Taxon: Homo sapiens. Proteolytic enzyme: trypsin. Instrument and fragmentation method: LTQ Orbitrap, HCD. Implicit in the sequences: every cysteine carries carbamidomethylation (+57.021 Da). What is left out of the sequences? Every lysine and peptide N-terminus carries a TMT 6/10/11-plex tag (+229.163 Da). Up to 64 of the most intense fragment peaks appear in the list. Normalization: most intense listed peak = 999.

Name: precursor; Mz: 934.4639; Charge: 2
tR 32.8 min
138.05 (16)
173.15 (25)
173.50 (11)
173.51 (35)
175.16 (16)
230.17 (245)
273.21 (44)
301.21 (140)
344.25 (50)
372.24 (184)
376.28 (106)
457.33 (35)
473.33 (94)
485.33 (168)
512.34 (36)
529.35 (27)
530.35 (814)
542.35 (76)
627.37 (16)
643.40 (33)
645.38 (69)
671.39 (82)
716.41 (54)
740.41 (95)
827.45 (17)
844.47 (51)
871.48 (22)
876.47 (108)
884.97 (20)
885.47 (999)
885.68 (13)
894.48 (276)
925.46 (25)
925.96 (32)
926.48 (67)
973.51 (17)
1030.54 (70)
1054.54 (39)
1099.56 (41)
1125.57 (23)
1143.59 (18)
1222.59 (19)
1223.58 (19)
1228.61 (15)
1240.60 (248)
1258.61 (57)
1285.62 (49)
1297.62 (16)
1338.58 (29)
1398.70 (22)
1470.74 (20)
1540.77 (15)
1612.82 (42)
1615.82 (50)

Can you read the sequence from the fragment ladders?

With a charge of 2+, the precursor at m/z 934.4639 amounts to 1866.913 Da as a neutral molecule.

y-ion ladder, read starting at the C-terminus, from H2O plus a proton (19.018):
y1 376.28: +357.26 = K(+229.16)
y2 473.33: +97.05 = P
y3 530.35: +57.02 = G
y4 645.38: +115.03 = D
y5 716.41: +71.03 = A
y6 844.47: +128.06 = Q
y7 973.51: +129.04 = E
y8 1030.54: +57.03 = G
Step from the last y ion to MH+: 837.38 = an unassigned stretch

The b ions, taken from the N-terminus, build up from a proton (1.007):
b1 301.21: +300.20 = A with the terminal +229.16
b2 372.24: +71.03 = A
b3 485.33: +113.09 = L/I
b4 542.35: +57.02 = G
b5 671.39: +129.04 = E
b ion 1338.58: +667.19 = an unassigned stretch
Final b -> MH+ less water: 511.33 = an unassigned stretch

Across the two ladders, b 671.39 to the complement of y 1030.54: 167.00 = S(+79.97)

AALGES[+79.9663]GEQADGPK matches; calculated mass 1866.913 Da. Telling L from I takes more than these masses.

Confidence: 99%
Labelled peaks:
* 885.47 = prec-H3PO4++
* 530.35 = y3
* 1240.60 = b11-H3PO4
* 230.17 = whole tag
* 372.24 = b2
* 485.33 = b3
* 301.21 = b1
* 376.28 = y1
* 740.41 = b6-H3PO4
* 473.33 = y2
* 671.39 = b5
* 542.35 = b4
* 1030.54 = y8
* 645.38 = y4
* 926.48 = b8-H3PO4
* 716.41 = y5
* 844.47 = y6
* 344.25 = a2
* 1285.62 = y11-H3PO4
* 273.21 = a1
* 1099.56 = y9-H3PO4
* 1054.54 = b9-H3PO4
* 512.34 = y3-H2O
* 457.33 = a3
* 643.40 = a5
* 925.96 = prec-NH3++
* 1338.58 = b11
* 925.46 = prec-H2O++
* 1125.57 = b10-H3PO4
* 1398.70 = y12-H3PO4
* 973.51 = y7
* 827.45 = y6-NH3
* 627.37 = y4-H2O
* 1297.62 = b12-H3PO4
* 1228.61 = y10-H3PO4